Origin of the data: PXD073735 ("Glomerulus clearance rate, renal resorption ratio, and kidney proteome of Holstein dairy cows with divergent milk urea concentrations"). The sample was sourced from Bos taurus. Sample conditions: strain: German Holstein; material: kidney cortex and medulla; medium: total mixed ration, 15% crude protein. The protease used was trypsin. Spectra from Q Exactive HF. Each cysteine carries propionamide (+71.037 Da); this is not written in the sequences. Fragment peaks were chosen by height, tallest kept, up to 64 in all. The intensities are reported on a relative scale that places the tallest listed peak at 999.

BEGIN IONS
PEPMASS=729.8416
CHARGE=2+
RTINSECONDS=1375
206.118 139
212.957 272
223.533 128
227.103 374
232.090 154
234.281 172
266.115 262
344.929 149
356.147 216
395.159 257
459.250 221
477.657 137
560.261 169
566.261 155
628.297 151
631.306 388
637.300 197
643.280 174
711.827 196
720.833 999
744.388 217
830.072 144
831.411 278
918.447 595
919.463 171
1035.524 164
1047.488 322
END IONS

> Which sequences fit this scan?
#1 QGPEESSLGDGTGPK, high

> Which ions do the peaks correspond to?
PE internal = 227.103, b3-NH3 = 266.115, b4-NH3 = 395.159, y5 = 459.250, y13-H2O²⁺ = 628.297, y7 = 631.306, y13²⁺ = 637.300, p-H2O²⁺ = 720.833, y8 = 744.388, y9 = 831.411, y10 = 918.447, y11 = 1047.488